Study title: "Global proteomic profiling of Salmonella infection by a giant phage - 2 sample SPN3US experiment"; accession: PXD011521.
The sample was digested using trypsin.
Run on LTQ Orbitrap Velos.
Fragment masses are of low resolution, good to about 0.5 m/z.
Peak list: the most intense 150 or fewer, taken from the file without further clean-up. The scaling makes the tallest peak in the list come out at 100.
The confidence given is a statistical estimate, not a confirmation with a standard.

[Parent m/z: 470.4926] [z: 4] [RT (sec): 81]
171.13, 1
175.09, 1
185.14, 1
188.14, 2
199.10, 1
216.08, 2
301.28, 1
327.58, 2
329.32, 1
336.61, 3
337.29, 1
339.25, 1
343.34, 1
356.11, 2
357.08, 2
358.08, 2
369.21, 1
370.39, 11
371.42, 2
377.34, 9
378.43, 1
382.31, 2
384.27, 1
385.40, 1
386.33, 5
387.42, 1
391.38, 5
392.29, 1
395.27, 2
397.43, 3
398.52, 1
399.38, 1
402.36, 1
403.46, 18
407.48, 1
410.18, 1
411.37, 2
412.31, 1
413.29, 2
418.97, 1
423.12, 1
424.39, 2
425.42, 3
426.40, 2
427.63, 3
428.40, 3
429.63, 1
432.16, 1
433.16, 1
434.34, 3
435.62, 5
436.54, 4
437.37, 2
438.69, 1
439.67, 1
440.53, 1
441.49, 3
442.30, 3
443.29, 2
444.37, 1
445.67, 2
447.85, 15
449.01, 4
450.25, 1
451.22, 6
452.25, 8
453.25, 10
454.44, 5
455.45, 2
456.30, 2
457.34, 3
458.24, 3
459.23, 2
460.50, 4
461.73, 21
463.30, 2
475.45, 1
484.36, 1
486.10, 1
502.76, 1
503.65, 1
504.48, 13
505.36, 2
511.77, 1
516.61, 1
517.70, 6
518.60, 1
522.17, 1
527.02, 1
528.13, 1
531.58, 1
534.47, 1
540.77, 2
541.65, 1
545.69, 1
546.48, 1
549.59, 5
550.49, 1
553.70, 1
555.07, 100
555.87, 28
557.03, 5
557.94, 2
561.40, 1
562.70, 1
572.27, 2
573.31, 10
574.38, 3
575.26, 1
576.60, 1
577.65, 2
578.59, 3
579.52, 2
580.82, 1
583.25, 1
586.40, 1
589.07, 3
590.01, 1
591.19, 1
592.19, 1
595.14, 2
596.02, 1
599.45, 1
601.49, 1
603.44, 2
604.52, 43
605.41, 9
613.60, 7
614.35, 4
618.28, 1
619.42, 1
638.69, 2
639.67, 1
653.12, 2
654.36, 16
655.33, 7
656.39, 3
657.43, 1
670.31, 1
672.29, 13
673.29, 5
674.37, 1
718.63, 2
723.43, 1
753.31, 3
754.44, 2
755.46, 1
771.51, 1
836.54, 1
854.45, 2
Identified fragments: 188.14 is a2, 216.08 is b2, 370.39 is y10³⁺, 403.46 is y11³⁺, 447.85 is y8²⁺, 504.48 is y9²⁺, 555.07 is y10²⁺, 573.31 is y5 or b5, 604.52 is y11²⁺, 672.29 is b6, 673.29 is b6 13C
Candidate sequences:
- NTLDEVVTLLAHSSHDK (0.99)
Modified residues: none
Molecular formula: C80H131N23O29
Calculated monoisotopic mass: 1877.9483 Da
Bonds covered: 5 of 16
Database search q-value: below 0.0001
Precursor neutral mass: 1877.941 Da
Order not fixed by the main ion series: N1-T2, L3-V6, L10-K17